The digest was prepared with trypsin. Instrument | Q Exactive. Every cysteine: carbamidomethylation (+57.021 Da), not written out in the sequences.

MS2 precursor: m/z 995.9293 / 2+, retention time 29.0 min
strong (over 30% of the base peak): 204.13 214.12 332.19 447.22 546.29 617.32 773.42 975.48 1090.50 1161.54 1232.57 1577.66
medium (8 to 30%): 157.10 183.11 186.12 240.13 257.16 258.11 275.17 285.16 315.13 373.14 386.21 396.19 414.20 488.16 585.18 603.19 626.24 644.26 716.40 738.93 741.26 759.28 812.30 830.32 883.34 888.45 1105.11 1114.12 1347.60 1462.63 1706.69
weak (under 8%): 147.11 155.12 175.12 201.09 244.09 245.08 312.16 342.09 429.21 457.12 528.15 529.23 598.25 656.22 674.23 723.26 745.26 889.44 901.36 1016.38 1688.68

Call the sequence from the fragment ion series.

Precursor m/z 995.9293 at 2+ works out to 1989.844 Da neutral mass.

In the y series, reading runs from the C-terminus and begins at water plus a proton (19.018):
y1 147.11: +128.09 = K
y2 204.13: +57.02 = G
y3 275.17: +71.04 = A
y4 332.19: +57.02 = G
y5 447.22: +115.03 = D
y6 546.29: +99.07 = V
y7 617.32: +71.03 = A
y8 716.40: +99.08 = V
y9 773.42: +57.02 = G
y10 888.45: +115.03 = D
y11 975.48: +87.03 = S
y12 1090.50: +115.02 = D
y13 1161.54: +71.04 = A
y14 1232.57: +71.03 = A
y15 1347.60: +115.03 = D
y16 1462.63: +115.03 = D
y17 1577.66: +115.03 = D
y18 1706.69: +129.03 = E
Between the last y ion and the whole peptide (MH+): 284.16 = possibly Q + R (order not shown)

From the N-terminus, the b series, with one proton (1.007) as its origin:
b ion 157.10: +156.09 = possibly R, or G + V (order not shown)
b ion 214.12: +57.02 = G
b ion 285.16: +71.04 = A
b ion 414.20: +129.04 = E
b ion 529.23: +115.03 = D
b ion 759.28: +230.05 = a mass that would fit D + D
b ion 830.32: +71.04 = A
b ion 901.36: +71.04 = A
b ion 1016.38: +115.02 = D

Together the steps give [156.09]GAEDDDAADSDGVAVDGAGK, with each open stretch written as its mass.

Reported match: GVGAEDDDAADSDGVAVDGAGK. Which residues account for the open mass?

156.09 Da is GV, whose residues add up to 156.090.
Total: 1989.840 Da calculated, 1989.844 Da from the precursor.

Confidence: 0.99
Ions assigned: 447.22: y5 | 617.32: y7 | 1161.54: y13 | 1090.50: y12 | 332.19: y4 | 975.48: y11 | 773.42: y9 | 214.12: b3 | 1232.57: y14 | 546.29: y6 | 204.13: y2 | 1577.66: y17 | 1347.60: y15 | 257.16: y3-H2O | 285.16: b4 | 1462.63: y16 | 888.45: y10 | 258.11: internal-GAE | 373.14: internal-GAED | 812.30: b9-H2O | 1706.69: y18 | 157.10: b2 | 386.21: a5 | 414.20: b5 | 741.26: b8-H2O | 275.17: y3 | 716.40: y8 | 186.12: a3 | 759.28: b8 | 830.32: b9 | 626.24: b7-H2O | 883.34: b10-H2O | 396.19: b5-H2O | 1016.38: b11 | 901.36: b10 | 147.11: y1 | 201.09: internal-AE | 529.23: b6 | 245.08: internal-ED | 429.21: y5-H2O | 1688.68: y18-H2O | 244.09: internal-DGA